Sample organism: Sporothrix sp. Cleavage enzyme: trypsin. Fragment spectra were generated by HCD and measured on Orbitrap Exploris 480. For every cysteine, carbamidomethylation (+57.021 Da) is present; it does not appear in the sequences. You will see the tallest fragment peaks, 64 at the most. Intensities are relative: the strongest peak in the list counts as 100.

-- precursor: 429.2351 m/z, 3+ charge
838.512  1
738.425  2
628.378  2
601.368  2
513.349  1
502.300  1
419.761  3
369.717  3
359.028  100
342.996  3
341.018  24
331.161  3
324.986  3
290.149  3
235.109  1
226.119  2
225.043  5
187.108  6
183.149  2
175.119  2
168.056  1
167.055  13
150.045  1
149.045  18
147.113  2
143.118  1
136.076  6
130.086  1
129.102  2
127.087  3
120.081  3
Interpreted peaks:
136.076 Y immonium
175.119 y_1
187.108 a_2
369.717 y_6²⁺
502.300 y_4
601.368 y_5
738.425 y_6
Best hit: DVYAVHVDLVR [probable, 90%]
Modified residues: none
Chemical formula: C58H92N16O17
Mass error: +0.6 ppm
Matched intensity: 10%
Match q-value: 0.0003
Protein: 5-methyltetrahydropteroyltriglutamate--homocysteine S-methyltransferase (MET6, A0ABP0AKT7)
Position in protein: 261-271